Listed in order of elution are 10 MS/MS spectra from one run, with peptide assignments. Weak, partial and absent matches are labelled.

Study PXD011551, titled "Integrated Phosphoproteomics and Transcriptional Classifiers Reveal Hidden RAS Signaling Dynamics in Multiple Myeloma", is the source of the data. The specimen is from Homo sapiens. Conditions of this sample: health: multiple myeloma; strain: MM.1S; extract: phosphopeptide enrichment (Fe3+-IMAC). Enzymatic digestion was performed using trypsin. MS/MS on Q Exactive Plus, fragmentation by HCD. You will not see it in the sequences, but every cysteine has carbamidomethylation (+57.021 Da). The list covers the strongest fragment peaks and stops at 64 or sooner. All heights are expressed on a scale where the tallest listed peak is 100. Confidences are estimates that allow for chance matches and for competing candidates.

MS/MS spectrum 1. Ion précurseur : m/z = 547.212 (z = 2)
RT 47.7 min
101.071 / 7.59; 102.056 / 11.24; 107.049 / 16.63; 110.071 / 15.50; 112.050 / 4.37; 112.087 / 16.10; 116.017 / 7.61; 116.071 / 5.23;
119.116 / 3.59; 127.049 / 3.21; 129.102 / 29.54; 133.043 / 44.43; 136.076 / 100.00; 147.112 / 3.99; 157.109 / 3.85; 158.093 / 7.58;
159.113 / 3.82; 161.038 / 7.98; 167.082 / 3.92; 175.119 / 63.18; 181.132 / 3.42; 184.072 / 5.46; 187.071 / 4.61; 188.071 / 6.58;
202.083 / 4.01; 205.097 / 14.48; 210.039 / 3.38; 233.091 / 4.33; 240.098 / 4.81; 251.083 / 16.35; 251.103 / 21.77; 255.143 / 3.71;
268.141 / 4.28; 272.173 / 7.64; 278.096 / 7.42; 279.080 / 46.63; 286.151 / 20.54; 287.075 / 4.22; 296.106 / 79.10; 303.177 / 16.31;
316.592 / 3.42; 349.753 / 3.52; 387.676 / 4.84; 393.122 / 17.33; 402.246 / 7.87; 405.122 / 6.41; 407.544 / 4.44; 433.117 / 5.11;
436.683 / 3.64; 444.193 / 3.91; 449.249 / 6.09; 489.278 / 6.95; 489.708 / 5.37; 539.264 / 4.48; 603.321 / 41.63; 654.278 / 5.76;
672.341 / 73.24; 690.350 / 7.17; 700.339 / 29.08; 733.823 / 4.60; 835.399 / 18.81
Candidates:
  CYS(ph)GGSVQR 99%
Molecular formula: C40H65N14O18PS
Monoisotopic mass: 1092.4060 Da
Protein's organism: Homo sapiens
Matched peaks: 136.076 [imm(Y)] | 296.106 [a2] | 672.341 [y7-98] | 175.119 [y1] | 133.043 [a1] | 603.321 [y6] | 286.151 [y2-17] | 835.399 [y8-98] | 393.122 [b3-98] | 303.177 [y2] | 112.087 [imm(R-17)] | 402.246 [y3] | 101.071 [imm(Q)] | 158.093 [y1-17] | 489.278 [y4] | 184.072 [internal GGS-18] | 202.083 [internal GGS] | 157.109 [y1-18]

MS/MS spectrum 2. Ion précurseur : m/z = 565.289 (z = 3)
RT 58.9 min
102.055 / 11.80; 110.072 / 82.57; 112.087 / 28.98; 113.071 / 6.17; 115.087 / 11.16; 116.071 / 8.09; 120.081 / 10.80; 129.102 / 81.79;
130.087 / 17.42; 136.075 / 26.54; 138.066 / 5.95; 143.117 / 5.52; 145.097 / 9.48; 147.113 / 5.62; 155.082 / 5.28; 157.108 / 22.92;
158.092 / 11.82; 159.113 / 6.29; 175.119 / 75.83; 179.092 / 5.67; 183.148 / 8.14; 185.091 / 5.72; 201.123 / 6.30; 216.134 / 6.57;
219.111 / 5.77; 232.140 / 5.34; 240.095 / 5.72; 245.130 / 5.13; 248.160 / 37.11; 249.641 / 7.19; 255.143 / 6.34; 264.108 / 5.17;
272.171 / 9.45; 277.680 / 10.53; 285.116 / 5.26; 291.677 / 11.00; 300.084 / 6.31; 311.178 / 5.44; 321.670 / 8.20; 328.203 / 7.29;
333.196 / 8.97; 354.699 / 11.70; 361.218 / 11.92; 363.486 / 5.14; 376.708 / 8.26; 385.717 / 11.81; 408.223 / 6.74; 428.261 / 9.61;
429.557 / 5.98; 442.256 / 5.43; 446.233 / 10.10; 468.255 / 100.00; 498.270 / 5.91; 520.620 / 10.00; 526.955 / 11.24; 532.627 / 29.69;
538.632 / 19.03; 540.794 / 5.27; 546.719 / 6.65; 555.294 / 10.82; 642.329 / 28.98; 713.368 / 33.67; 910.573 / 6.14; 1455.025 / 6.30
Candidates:
  RRLS(ph)STSLASGHSVR 80%
  RRLSS(ph)TSLASGHSVR 10%
Too few site-determining ions to place the modification firmly.
Protein's organism: Homo sapiens
Matched peaks (top candidate): 110.072 [imm(H)] | 175.119 [y1] | 248.160 [b4-98^2] | 713.368 [y7] | 532.627 [parent-98^3] | 112.087 [imm(R-17)] | 642.329 [y6] | 157.108 [b2^2] | 361.218 [y3] | 158.092 [y1-17] | 385.717 [b7-98^2] | 291.677 [b5-98^2] | 555.294 [y5] | 321.670 [y6^2] | 249.641 [y4^2] | 201.123 [internal SL] | 498.270 [y4] | 442.256 [b8-98^2]

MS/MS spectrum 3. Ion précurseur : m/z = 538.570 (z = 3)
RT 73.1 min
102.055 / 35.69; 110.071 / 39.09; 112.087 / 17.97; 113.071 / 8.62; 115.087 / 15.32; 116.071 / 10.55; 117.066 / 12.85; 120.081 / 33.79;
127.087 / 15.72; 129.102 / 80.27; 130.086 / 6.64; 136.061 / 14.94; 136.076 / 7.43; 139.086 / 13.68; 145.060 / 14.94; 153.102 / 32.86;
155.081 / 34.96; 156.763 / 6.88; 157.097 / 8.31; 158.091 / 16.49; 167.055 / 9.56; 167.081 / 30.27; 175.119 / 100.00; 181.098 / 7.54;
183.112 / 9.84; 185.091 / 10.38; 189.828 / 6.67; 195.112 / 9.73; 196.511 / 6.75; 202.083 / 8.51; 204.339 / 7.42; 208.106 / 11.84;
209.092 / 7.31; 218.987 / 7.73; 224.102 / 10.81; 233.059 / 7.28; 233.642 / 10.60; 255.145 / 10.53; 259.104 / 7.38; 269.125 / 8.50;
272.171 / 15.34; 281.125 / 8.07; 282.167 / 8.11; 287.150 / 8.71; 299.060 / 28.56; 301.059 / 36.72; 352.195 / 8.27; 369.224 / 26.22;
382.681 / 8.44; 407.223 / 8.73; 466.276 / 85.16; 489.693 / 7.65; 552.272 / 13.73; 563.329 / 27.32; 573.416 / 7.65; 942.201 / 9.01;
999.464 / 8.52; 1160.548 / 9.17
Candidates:
  SGGGPGPSGSET(ph)PPPPR 55%
  SGGGPGPSGS(ph)ETPPPPR 25%
  SGGGPGPS(ph)GSETPPPPR 20%
Too few site-determining ions to place the modification firmly.
Protein's organism: Homo sapiens
Matched peaks (top candidate): 175.119 [y1] | 466.276 [y4] | 102.055 [imm(E)] | 563.329 [y5] | 369.224 [y3] | 112.087 [imm(R-17)] | 158.091 [y1-17] | 272.171 [y2] | 145.060 [b2] | 552.272 [y11-98^2] | 117.066 [a2] | 233.642 [y4^2] | 255.145 [y2-17] | 202.083 [b3] | 269.125 [internal GGGP] | 352.195 [y3-17] | 282.167 [y5^2] | 259.104 [b4]

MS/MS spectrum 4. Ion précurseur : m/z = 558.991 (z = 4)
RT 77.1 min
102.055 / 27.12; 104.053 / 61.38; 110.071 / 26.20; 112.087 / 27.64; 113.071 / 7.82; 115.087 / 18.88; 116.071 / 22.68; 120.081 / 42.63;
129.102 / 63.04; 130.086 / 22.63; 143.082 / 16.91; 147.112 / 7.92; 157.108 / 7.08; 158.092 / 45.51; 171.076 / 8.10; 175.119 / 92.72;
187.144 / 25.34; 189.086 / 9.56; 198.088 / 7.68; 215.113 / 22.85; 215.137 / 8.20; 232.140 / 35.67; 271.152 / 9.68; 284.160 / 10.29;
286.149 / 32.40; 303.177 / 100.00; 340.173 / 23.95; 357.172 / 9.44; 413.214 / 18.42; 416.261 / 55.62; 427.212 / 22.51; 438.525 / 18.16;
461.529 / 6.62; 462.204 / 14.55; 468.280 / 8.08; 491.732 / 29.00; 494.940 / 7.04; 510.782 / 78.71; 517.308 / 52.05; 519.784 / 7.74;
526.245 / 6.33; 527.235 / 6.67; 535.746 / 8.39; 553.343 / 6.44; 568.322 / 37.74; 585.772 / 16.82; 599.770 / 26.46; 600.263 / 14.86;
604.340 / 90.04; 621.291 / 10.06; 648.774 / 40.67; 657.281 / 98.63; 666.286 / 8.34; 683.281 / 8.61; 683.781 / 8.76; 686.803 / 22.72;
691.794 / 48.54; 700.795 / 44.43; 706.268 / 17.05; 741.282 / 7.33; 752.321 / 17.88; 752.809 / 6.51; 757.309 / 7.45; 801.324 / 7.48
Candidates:
  RNS(ph)YRGHESEDSMSTLAGR 99%
Molecular formula: C85H138N31O36PS
Monoisotopic mass: 2231.9379 Da
Protein's organism: Homo sapiens
Matched peaks: 303.177 [y3] | 657.281 [b11-98^2] | 175.119 [y1] | 604.340 [y6] | 104.053 [imm(M)] | 416.261 [y4] | 517.308 [y5] | 158.092 [y1-17] | 700.795 [b12-98^2] | 232.140 [y2] | 286.149 [y3-17] | 491.732 [b8-98^2] | 112.087 [imm(R-17)] | 102.055 [imm(E)] | 599.770 [b10-98^2] | 110.071 [imm(H)] | 187.144 [internal TL-28] | 340.173 [b3-98] | 215.113 [y2-17] | 427.212 [b7-98^2] | 706.268 [b11^2] | 271.152 [b2] | 189.086 [internal ST] | 215.137 [internal TL] | 171.076 [internal ST-18] | 757.309 [b5] | 157.108 [y1-18]

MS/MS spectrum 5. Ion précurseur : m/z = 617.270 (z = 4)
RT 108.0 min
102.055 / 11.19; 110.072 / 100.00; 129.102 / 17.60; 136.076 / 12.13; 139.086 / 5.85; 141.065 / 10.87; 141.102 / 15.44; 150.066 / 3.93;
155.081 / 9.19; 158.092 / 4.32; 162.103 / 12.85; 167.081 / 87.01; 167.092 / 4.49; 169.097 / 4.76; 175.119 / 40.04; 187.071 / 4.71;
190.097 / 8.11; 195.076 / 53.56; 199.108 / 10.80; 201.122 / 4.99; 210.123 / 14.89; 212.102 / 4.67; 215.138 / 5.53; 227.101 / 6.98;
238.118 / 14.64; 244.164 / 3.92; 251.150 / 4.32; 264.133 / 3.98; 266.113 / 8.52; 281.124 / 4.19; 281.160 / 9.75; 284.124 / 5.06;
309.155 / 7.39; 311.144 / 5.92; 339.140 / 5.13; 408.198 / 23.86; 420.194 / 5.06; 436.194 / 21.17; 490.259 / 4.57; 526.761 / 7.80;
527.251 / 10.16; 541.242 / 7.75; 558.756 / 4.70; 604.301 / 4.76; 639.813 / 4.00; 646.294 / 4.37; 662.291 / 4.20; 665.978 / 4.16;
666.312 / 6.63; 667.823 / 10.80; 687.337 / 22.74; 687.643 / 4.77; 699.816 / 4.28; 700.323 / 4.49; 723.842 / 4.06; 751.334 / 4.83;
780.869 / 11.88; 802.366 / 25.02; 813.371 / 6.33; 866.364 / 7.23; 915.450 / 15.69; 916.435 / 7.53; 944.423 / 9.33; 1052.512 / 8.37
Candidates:
  AS(ph)PAPGSGHPEGPGAHLDM(ox)NSLDR 80%
  ASPAPGS(ph)GHPEGPGAHLDM(ox)NSLDR 10%
Too few site-determining ions to place the modification firmly.
Protein's organism: Homo sapiens
Matched peaks (top candidate): 110.072 [imm(H)] | 175.119 [y1] | 802.366 [y7-64] | 687.337 [y6-64] | 436.194 [internal PGSGH] | 915.450 [y8-64] | 238.118 [b3-98] | 102.055 [imm(E)] | 141.065 [b2-98] | 667.823 [y13-64^2] | 944.423 [y18-18^2] | 266.113 [internal PEG-18] | 1052.512 [y9-64] | 526.761 [y9-64^2] | 309.155 [b4-98] | 866.364 [y7] | 339.140 [internal GSGH] | 284.124 [internal PEG] | 751.334 [y6] | 604.301 [y5] | 558.756 [y9^2] | 212.102 [internal GPG] | 490.259 [y4] | 700.323 [y13^2+i] | 158.092 [y1-17] | 699.816 [y13^2]

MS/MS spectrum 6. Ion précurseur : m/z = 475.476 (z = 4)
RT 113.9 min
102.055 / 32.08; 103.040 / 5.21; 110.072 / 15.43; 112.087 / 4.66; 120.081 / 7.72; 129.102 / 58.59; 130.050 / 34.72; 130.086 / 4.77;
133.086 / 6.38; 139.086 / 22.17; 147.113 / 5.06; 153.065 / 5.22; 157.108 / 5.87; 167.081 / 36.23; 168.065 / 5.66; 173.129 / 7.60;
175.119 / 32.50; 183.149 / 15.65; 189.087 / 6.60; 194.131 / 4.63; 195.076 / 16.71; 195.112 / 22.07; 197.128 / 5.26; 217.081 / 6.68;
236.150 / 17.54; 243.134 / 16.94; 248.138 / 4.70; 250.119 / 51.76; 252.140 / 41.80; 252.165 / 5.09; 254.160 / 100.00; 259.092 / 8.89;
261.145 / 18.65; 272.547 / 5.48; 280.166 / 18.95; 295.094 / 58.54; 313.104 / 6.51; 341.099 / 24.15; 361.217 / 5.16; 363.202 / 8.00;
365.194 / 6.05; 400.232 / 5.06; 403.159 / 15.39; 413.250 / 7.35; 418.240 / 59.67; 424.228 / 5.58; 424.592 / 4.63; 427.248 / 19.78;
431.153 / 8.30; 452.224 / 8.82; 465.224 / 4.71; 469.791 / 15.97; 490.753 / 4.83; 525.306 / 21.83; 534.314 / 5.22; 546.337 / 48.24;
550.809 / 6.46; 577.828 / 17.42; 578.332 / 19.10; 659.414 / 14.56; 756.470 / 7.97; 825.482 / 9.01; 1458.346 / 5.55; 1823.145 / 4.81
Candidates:
  RPES(ph)PSEIS(ph)PIKGSVR 98%
Molecular formula: C74H129N23O31P2
Monoisotopic mass: 1897.8700 Da
Protein's organism: Homo sapiens
Matched peaks: 254.160 [b2] | 418.240 [y4] | 546.337 [y5] | 175.119 [y1] | 102.055 [imm(E)] | 578.332 [y11-98^2+i] | 236.150 [b2-18] | 577.828 [y11-98^2] | 469.791 [y9-98^2] | 659.414 [y6] | 825.482 [y8-98] | 452.224 [b4-98] | 756.470 [y7] | 413.250 [y8-98^2] | 365.194 [b3-18] | 157.108 [y1-18] | 534.314 [y10-98^2] | 361.217 [y3] | 400.232 [y4-18] | 112.087 [imm(R-17)]

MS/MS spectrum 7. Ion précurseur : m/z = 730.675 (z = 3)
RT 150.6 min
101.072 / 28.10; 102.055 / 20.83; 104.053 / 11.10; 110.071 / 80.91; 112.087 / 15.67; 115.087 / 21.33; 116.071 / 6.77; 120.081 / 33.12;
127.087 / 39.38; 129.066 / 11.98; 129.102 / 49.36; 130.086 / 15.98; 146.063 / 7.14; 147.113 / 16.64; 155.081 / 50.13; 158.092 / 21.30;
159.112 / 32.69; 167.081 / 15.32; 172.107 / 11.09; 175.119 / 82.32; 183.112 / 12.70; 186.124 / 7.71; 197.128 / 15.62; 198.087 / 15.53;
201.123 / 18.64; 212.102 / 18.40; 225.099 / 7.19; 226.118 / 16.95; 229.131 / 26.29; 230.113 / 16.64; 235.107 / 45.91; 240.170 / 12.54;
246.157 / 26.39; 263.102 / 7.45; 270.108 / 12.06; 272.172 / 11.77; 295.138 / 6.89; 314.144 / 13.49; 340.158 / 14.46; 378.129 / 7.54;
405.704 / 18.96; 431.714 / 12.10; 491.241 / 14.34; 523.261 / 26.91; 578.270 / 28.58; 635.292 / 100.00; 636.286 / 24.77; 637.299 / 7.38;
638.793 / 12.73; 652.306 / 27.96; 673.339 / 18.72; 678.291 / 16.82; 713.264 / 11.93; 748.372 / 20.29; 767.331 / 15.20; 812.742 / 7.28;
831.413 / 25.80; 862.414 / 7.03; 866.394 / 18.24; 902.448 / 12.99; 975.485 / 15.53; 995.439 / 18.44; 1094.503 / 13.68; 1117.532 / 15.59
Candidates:
  GPGQGSGHLAIGSAAT(ph)LGSGGMAR 95%
Molecular formula: C86H145N30O33PS
Monoisotopic mass: 2189.0049 Da
Protein's organism: Homo sapiens
Matched peaks: 635.292 [y7] | 175.119 [y1] | 110.071 [imm(H)] | 155.081 [b2] | 127.087 [a2] | 578.270 [y6] | 101.072 [imm(Q)] | 246.157 [y2] | 229.131 [y2-17] | 831.413 [y9-98] | 158.092 [y1-17] | 748.372 [y8] | 212.102 [b3] | 678.291 [b8] | 230.113 [internal SAA] | 112.087 [imm(R-17)] | 1117.532 [y13-98] | 975.485 [b11] | 340.158 [b4] | 491.241 [y5] | 902.448 [y10-98] | 431.714 [b10^2] | 104.053 [imm(M)] | 862.414 [b10]

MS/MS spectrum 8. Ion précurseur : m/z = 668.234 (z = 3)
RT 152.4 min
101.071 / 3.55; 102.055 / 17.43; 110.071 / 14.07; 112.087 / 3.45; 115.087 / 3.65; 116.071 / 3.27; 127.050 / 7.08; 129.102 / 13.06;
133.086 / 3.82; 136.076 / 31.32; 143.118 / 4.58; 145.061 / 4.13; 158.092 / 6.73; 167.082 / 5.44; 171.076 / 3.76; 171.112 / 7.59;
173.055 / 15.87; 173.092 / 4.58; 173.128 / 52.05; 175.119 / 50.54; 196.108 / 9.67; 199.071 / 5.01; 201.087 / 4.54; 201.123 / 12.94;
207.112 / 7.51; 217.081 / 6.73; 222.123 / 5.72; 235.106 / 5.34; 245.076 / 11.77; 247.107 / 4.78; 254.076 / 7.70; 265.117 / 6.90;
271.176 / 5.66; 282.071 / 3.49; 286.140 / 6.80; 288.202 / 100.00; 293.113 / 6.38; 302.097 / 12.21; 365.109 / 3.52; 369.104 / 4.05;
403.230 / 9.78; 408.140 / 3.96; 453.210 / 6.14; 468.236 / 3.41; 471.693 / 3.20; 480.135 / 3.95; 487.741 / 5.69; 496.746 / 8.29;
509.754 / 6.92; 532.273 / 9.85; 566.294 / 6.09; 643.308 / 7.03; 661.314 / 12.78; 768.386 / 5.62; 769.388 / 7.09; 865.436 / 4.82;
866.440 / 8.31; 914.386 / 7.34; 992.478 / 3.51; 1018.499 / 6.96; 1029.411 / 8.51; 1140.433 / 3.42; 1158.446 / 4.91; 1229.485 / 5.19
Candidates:
  IGDEYAEDS(ph)S(ph)DEEDIR 70%
  IGDEY(ph)AEDS(ph)SDEEDIR 10%
  IGDEY(ph)AEDSS(ph)DEEDIR 10%
Too few site-determining ions to place the modification firmly.
Protein's organism: Homo sapiens
Matched peaks (top candidate): 288.202 [y2] | 175.119 [y1] | 136.076 [imm(Y)] | 102.055 [imm(E)] | 661.314 [y5] | 302.097 [internal GDE] | 532.273 [y4] | 403.230 [y3] | 171.112 [b2] | 643.308 [y5-18] | 286.140 [b3] | 158.092 [y1-17] | 271.176 [y2-17] | 143.118 [a2] | 408.140 [internal DEY] | 112.087 [imm(R-17)]

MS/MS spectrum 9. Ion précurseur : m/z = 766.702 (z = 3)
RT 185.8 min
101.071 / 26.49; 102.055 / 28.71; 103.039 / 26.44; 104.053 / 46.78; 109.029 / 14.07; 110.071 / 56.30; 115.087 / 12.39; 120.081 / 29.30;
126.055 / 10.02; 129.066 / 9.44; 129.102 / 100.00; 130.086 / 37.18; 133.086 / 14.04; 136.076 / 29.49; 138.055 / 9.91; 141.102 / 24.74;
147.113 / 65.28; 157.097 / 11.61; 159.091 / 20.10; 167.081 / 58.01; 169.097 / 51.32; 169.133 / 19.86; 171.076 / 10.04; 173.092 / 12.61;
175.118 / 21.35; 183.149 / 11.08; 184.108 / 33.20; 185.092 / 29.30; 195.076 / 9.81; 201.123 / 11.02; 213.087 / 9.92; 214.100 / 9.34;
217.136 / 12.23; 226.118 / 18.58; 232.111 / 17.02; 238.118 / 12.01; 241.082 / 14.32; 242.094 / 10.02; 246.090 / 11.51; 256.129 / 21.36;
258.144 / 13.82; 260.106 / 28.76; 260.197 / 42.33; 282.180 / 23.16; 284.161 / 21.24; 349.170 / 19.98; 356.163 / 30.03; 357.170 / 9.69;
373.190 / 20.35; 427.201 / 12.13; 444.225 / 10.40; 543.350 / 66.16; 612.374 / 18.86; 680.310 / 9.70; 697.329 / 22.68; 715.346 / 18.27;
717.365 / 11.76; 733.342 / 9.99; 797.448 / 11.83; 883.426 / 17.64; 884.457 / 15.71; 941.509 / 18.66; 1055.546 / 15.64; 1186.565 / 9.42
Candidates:
  QMLATTSPALMNGSGQS(ph)PSVLK 98%
Molecular formula: C93H161N26O35PS2
Monoisotopic mass: 2297.0797 Da
Protein's organism: Homo sapiens
Matched peaks: 129.102 [y1-18] | 543.350 [y5] | 147.113 [y1] | 104.053 [imm(M)] | 260.197 [y2] | 130.086 [y1-17] | 356.163 [b3-17] | 260.106 [b2] | 101.071 [a1] | 282.180 [internal PAL] | 256.129 [internal SPA] | 284.161 [internal PSV] | 373.190 [b3] | 612.374 [y6-98] | 941.509 [y10-98] | 715.346 [b7-18] | 883.426 [b9-18] | 232.111 [a2] | 1055.546 [y11-98] | 427.201 [b4-17] | 238.118 [internal SPA-18] | 797.448 [y8-98] | 444.225 [b4] | 242.094 [b2-18]

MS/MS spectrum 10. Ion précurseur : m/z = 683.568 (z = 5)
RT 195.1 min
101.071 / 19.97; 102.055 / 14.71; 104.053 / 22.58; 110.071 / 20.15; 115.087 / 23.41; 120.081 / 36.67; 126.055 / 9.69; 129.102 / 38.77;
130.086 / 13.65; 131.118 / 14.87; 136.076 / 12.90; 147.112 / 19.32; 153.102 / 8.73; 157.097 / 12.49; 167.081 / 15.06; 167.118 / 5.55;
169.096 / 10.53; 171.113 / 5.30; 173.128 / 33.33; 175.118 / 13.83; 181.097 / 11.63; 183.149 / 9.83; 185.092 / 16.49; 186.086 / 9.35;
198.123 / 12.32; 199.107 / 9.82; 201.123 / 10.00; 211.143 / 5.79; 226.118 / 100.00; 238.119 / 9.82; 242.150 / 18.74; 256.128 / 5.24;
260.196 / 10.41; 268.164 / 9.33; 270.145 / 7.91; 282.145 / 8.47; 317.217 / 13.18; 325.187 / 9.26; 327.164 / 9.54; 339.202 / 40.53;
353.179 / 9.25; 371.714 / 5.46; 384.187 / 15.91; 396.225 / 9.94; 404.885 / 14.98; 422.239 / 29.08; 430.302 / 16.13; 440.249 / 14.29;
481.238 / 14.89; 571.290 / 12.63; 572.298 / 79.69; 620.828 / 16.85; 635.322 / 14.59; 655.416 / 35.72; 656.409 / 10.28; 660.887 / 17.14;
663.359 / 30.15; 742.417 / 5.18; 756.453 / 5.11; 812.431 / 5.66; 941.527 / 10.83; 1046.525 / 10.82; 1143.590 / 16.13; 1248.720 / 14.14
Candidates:
  LQPQITMIPPSAQPPRTQT(ph)PPLGQTPQLGLK 50%
  LQPQITMIPPS(ph)AQPPRTQTPPLGQTPQLGLK 25%
  LQPQITMIPPSAQPPRT(ph)QTPPLGQTPQLGLK 10%
Too few site-determining ions to place the modification firmly.
Protein's organism: Homo sapiens
Matched peaks (top candidate): 339.202 [b3] | 129.102 [y1-18] | 655.416 [y6] | 104.053 [imm(M)] | 101.071 [imm(Q)] | 147.112 [y1] | 242.150 [b2] | 430.302 [y4] | 384.187 [internal PSAQ] | 481.238 [internal PPSAQ] | 440.249 [internal PQIT] | 1248.720 [y12] | 130.086 [y1-17] | 317.217 [y3] | 571.290 [internal PQITM] | 941.527 [y9] | 260.196 [y2] | 396.225 [internal PLGQ] | 238.119 [internal PSA-18] | 327.164 [internal QTP] | 268.164 [internal PLG] | 353.179 [internal PPSA] | 282.145 [internal PPS] | 812.431 [b7] | 256.128 [internal PSA] | 756.453 [y7]